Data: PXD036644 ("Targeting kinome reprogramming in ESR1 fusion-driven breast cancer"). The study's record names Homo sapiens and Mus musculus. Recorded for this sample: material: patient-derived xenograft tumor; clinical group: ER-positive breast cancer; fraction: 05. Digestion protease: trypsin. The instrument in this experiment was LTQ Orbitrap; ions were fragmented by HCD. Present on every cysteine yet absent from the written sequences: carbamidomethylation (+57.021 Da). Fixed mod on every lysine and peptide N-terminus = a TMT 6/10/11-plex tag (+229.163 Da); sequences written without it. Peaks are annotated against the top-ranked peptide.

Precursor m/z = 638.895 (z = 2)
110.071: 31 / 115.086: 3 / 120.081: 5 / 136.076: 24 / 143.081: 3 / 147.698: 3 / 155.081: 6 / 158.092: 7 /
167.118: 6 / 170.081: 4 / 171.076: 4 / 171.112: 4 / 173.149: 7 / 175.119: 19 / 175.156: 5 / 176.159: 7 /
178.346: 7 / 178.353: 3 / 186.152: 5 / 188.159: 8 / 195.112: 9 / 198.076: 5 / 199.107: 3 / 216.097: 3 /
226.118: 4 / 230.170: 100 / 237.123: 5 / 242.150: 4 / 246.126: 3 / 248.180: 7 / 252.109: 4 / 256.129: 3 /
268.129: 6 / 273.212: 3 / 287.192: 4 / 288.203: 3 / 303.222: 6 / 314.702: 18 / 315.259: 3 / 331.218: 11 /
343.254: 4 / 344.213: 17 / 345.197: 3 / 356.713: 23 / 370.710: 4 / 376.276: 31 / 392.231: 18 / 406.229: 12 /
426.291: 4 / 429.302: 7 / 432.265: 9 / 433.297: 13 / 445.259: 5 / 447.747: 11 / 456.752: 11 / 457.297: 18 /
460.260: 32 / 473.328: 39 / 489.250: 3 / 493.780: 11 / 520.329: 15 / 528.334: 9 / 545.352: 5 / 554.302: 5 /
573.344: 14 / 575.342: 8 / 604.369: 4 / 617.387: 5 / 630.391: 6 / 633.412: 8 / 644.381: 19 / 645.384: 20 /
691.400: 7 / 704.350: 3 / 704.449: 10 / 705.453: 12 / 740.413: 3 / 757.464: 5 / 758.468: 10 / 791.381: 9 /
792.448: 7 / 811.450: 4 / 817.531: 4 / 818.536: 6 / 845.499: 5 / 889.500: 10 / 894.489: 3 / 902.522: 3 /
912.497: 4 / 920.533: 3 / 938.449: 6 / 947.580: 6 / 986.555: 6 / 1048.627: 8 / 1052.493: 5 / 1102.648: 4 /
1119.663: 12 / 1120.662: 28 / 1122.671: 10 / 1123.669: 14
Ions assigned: 376.276 y1 +K, 433.297 y2 +G, 520.329 y3 +S, 633.412 y4 +L, 704.449 y5 +A, 817.531 y6 +I, 331.218 b1 +T, 460.260 b2 +E, 573.344 b3 +I, 644.381 b4 +A, 757.464 b5 +L, 344.213 y5-NH3++, 303.222 a1, 432.265 a2, 545.352 a3, 230.170 tag ion
Likeliest peptide: TEIALSGK
ID confidence: 99%
Mods: only the fixed ones
Formula: C51[13C]8H103N11[15N]2O17
Calculated mass: 1275.7804 Da
Explained intensity: 31%
Cleavages seen: 7 of 7
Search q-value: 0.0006
Taxon: Homo sapiens
Residues whose order the peaks leave open: none